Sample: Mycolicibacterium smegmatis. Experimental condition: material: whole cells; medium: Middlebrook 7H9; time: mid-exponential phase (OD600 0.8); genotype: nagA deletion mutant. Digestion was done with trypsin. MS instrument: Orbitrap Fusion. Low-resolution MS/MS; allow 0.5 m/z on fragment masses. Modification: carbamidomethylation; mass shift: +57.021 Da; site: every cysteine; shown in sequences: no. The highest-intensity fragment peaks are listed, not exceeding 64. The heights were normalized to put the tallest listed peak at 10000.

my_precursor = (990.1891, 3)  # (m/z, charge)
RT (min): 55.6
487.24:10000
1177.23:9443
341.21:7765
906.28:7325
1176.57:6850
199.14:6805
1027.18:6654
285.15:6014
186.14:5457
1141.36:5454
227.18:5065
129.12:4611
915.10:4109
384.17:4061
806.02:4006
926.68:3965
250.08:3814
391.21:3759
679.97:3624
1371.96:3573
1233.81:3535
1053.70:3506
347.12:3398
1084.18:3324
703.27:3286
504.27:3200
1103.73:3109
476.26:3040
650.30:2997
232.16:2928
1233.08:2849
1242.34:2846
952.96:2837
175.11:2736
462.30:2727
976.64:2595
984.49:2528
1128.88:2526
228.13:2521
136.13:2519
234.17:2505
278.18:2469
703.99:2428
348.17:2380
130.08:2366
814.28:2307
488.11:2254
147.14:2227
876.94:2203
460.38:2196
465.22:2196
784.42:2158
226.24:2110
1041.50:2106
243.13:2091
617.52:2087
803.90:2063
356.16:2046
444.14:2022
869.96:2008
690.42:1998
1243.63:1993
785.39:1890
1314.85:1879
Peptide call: ILNYLADITVNKPHGERPSTVYPQDK
Posterior probability: 0.99
Elemental formula: C133H210N36O41
Calculated mass: 2967.5454 Da
Error: +0.0 ppm
Cleavages seen: 12 of 25
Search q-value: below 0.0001
From protein: Pyruvate carboxylase (pca, I7G857)
Protein positions: 463-488
Taxon: Mycolicibacterium smegmatis
Stretches of unproven order: D7-I8, V10-N11, P13-V21, P23-D25
Fragment annotation:
| m/z | ion |
|---|---|
| 129.12 | y1-H2O |
| 136.13 | imm. Y |
| 147.14 | y1 |
| 199.14 | a2 |
| 227.18 | b2 |
| 341.21 | b3 |
| 487.24 | y4 |
| 488.11 | y4 13C |
| 504.27 | b4 |
| 617.52 | b5 |
| 650.30 | y5 |
| 679.97 | b12²⁺ |
| 806.02 | y14²⁺ |
| 869.96 | y15²⁺ |
| 876.94 | y23³⁺ |
| 915.10 | y24³⁺ |
| 976.64 | y17²⁺ |
| 984.49 | precursor-H2O³⁺ |
| 1027.18 | y18²⁺ |
| 1141.36 | y20²⁺ |
| 1176.57 | y21²⁺ |
| 1314.85 | y23²⁺ |
| 1371.96 | y24²⁺ |